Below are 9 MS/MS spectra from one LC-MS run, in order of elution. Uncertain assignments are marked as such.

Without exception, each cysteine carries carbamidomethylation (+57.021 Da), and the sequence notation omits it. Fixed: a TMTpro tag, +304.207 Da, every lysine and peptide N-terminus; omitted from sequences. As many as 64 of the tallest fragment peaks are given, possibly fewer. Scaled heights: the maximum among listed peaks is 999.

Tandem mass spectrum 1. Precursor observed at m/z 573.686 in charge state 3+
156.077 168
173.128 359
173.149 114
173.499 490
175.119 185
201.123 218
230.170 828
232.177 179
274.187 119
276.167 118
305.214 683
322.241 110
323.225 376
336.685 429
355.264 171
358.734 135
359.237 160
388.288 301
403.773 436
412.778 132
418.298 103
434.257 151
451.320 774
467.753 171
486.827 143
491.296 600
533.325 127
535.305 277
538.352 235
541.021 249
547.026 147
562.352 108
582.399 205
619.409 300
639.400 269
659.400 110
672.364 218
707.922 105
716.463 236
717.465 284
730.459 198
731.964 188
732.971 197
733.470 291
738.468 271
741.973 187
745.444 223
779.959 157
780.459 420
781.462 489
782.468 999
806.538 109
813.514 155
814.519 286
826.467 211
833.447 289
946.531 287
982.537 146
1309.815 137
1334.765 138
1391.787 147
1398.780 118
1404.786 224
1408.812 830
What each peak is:
ion	m/z
cleaved tag	305.214
y1	451.320
b3^2	491.296
y2	538.352
y3	639.400
y4	738.468
y6	982.537
Best candidate: KEDVTSK
Confidence: 85%
Runners-up: something unlisted - 15%
Elemental formula: C57[13C]21H134N12[15N]6O23 | Backbone bonds with an ion: 5 of 6 | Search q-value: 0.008 | Observed mass: 1718.036 Da | Order taken from the database: E2-D3

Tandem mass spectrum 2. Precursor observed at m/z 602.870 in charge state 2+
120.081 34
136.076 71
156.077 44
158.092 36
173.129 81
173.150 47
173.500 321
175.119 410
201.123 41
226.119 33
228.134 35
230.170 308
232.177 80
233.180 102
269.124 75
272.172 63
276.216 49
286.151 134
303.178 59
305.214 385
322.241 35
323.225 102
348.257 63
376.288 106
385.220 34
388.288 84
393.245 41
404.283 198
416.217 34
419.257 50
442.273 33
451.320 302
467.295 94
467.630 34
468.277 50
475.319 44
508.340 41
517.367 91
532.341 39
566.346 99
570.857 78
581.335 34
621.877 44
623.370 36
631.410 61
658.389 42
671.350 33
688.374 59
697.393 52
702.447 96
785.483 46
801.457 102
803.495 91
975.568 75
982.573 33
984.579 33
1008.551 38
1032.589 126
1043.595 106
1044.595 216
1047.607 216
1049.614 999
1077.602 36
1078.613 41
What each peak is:
ion	m/z
y1-NH3	158.092
y1	175.119
y2-NH3	286.151
y2	303.178
cleaved tag	305.214
a1	376.288
y3-NH3	385.220
b1	404.283
b2	517.367
b3	631.410
y6-NH3	671.350
y6	688.374
b4	702.447
b5-H2O	785.483
y7	801.457
b5	803.495
Best candidate: VLNATVQR
Confidence: 95%
Elemental formula: C46[13C]7H94N14[15N]2O15 | Backbone bonds with an ion: 7 of 7 | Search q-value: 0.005 | Observed mass: 1203.725 Da | Order taken from the database: none

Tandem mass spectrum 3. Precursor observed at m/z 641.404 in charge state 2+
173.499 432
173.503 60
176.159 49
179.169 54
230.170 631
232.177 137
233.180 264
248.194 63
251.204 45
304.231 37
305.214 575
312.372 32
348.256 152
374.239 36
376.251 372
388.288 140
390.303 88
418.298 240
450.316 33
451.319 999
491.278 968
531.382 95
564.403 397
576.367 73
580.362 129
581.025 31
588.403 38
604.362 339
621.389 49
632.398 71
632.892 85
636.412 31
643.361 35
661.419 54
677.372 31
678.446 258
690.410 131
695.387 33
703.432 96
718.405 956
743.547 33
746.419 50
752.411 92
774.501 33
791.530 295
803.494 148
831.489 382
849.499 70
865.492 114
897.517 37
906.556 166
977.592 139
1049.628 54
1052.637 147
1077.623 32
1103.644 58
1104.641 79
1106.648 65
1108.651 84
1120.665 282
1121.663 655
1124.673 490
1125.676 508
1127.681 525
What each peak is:
ion	m/z
cleaved tag	305.214
a1	348.256
b1	376.251
y1	451.319
b2	491.278
y2	564.403
a3	576.367
b3	604.362
prec-H2O^2	632.398
prec-NH3^2	632.892
y4-NH3	661.419
y4	678.446
a5	690.410
b5	718.405
y5-NH3	774.501
y5	791.530
a6	803.494
b6	831.489
y6	906.556
Best candidate: ADLGGLK
Confidence: 50%
Runners-up: something unlisted - 50%
Observed mass: 1280.793 Da

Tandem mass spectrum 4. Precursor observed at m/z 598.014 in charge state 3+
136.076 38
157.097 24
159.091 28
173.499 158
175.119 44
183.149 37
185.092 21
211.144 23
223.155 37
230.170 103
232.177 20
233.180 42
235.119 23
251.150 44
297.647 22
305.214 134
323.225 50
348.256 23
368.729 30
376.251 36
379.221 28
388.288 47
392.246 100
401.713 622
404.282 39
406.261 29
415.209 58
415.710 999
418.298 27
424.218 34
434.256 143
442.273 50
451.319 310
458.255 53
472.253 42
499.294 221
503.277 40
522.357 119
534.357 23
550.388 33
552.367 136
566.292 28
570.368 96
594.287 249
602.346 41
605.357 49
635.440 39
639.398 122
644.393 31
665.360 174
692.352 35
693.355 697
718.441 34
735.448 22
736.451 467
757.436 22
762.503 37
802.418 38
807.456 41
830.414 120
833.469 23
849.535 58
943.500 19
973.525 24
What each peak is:
ion	m/z
internal-PS-CO	157.097
internal-IP-CO	183.149
internal-PS	185.092
internal-IP	211.144
internal-HI-CO	223.155
internal-HI	251.150
cleaved tag	305.214
y4^2	368.729
a1	406.261
b4^2	415.710
b1	434.256
y1	451.319
b5^2	472.253
y2-H2O	534.357
y2	552.367
a2	566.292
b2	594.287
y3	639.398
a3	665.360
b3	693.355
y4-H2O	718.441
y4	736.451
a4	802.418
b4	830.414
y5	849.535
b5	943.500
Best candidate: ECVHIIPSTK
Confidence: 99%
Elemental formula: C67[13C]14H136N16[15N]4O22S | Backbone bonds with an ion: 9 of 9 | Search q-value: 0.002 | Observed mass: 1791.020 Da | Order taken from the database: none

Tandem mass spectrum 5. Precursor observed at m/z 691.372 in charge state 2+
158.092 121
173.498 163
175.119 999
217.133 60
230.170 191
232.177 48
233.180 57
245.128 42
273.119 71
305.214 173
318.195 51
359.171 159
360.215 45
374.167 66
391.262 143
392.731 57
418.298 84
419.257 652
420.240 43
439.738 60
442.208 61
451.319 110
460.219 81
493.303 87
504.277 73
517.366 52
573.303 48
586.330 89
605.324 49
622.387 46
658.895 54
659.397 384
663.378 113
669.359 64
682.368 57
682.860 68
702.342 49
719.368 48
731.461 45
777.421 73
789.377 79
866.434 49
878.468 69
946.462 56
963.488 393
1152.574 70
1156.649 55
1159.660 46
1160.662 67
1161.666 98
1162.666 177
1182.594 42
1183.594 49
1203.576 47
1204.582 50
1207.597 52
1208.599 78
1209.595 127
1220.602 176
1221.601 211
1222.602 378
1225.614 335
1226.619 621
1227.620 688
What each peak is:
ion	m/z
y1-NH3	158.092
y1	175.119
cleaved tag	305.214
y3-NH3	374.167
b1	420.240
b5^2	439.738
y4	504.277
y5	605.324
b3	663.378
prec-H2O^2	682.368
prec-NH3^2	682.860
y6-NH3	702.342
y6	719.368
b4	777.421
y7-NH3	789.377
b5	878.468
Best candidate: DRSNTLSER
Confidence: 60%
Runners-up: something unlisted - 40%
Observed mass: 1380.729 Da

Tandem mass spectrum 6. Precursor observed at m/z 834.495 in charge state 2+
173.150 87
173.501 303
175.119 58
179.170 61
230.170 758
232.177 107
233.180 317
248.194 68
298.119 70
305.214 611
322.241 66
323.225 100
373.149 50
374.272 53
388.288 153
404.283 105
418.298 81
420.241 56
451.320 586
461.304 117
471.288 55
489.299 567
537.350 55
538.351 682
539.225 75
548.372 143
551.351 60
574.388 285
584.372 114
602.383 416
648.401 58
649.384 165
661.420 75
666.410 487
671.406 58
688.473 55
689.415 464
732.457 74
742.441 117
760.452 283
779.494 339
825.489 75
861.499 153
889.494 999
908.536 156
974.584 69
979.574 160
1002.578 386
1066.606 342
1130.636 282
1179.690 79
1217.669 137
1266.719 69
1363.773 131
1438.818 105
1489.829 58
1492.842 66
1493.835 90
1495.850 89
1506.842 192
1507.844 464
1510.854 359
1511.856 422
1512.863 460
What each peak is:
ion	m/z
cleaved tag	305.214
a1	374.272
y1	451.320
a2	461.304
b2-H2O	471.288
b2	489.299
y2	538.351
a3	574.388
b3-H2O	584.372
b3	602.383
y3-H2O	648.401
y3-NH3	649.384
a4	661.420
y3	666.410
b4-H2O	671.406
b4	689.415
a5	732.457
b5-H2O	742.441
b5	760.452
y4	779.494
prec-H2O^2	825.489
a6	861.499
b6	889.494
y5	908.536
a7	974.584
y6	979.574
b7	1002.578
y7	1066.606
b8	1130.636
y8	1179.690
b9	1217.669
y9	1266.719
Best candidate: PSLSAEIQSK
Confidence: 90%
Elemental formula: C61[13C]14H128N14[15N]4O23 | Backbone bonds with an ion: 9 of 9 | Observed mass: 1666.975 Da | Order taken from the database: none

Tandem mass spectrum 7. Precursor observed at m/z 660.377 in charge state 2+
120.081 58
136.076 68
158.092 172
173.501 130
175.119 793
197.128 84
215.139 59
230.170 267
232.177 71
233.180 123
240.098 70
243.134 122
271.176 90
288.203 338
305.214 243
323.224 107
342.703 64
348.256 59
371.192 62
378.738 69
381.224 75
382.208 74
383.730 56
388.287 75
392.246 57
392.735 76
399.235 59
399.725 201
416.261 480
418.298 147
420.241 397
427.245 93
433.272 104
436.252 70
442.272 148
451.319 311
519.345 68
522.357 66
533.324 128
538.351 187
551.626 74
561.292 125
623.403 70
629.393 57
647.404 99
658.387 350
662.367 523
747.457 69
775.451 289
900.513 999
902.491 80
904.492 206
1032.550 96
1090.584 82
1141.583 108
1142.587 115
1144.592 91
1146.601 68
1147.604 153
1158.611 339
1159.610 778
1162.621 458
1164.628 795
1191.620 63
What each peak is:
ion	m/z
y1-NH3	158.092
y1	175.119
internal-LE-CO	215.139
internal-LE	243.134
y2-NH3	271.176
y2	288.203
cleaved tag	305.214
internal-LEQ	371.192
a1	392.246
y3-NH3	399.235
y3	416.261
b1	420.241
b2	533.324
y5	658.387
b3	662.367
a4	747.457
b4	775.451
y7	900.513
b5	904.492
b6	1032.550
Best candidate: DLELEQLR
Confidence: 90%
Elemental formula: C51[13C]7H99N13[15N]2O19 | Backbone bonds with an ion: 7 of 7 | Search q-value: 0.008 | Observed mass: 1318.739 Da | Order taken from the database: none

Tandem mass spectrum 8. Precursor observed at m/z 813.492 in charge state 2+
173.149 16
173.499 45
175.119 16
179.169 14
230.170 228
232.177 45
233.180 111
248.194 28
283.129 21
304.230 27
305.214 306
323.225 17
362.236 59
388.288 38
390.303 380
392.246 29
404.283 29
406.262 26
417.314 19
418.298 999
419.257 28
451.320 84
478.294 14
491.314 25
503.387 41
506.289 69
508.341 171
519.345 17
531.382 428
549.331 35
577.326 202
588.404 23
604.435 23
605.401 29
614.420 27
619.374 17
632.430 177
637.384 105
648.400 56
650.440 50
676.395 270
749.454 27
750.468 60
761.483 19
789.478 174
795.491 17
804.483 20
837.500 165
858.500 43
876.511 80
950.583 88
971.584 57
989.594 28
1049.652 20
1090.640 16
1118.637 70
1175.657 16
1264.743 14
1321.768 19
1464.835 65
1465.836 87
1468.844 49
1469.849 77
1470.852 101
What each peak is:
ion	m/z
cleaved tag	305.214
b1	392.246
y5^2	419.257
y1	451.320
a2	478.294
y2-NH3	491.314
b2	506.289
y2	508.341
a3	549.331
b3	577.326
y3-H2O	619.374
y3	637.384
y4	750.468
a5	761.483
b5	789.478
prec-H2O^2	804.483
y5	837.500
b6-H2O	858.500
b6	876.511
b7-H2O	971.584
b7	989.594
y7	1049.652
a8	1090.640
b8	1118.637
b9	1175.657
Best candidate: SNALVSIEGK
Confidence: 65%
Runners-up: SNALSVIEGK - 10%; something unlisted - 25%
The order of two neighbouring residues is in doubt.
Observed mass: 1624.969 Da

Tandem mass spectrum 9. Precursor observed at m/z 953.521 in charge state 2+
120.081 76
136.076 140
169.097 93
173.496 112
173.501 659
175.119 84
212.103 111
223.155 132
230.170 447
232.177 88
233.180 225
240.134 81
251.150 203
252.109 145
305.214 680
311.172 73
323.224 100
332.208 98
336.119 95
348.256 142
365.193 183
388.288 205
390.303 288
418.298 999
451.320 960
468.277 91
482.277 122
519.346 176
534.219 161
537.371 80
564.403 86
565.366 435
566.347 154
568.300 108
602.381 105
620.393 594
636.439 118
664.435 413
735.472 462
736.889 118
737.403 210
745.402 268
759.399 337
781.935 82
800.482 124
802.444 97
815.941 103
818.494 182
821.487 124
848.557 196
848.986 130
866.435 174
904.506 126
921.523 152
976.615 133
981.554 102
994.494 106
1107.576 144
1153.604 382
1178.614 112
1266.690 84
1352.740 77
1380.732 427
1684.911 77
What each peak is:
ion	m/z
Imm-F	120.081
cleaved tag	305.214
a1	390.303
b1	418.298
y1	451.320
a2	537.371
b2	565.366
y2	566.347
a3	636.439
b3	664.435
b4	735.472
b5	848.557
y5-CH4SO	866.435
prec-CH4SO^2	921.523
b6	976.615
y6-CH4SO	994.494
y7-CH4SO	1107.576
y8-CH4SO	1178.614
Best candidate: LFVALQGCM[Oxidation]DK
Confidence: 85%
Runners-up: something unlisted - 15%
Elemental formula: C72[13C]14H142N16[15N]4O23S2 | Backbone bonds with an ion: 8 of 10 | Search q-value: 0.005 | Observed mass: 1905.027 Da | Order taken from the database: G7-M9

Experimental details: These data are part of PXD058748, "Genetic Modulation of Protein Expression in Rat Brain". Taxonomy: Rattus norvegicus. Experimental condition: material: whole brain. The proteins had been digested by trypsin. Spectra were recorded on Orbitrap Fusion using HCD fragmentation.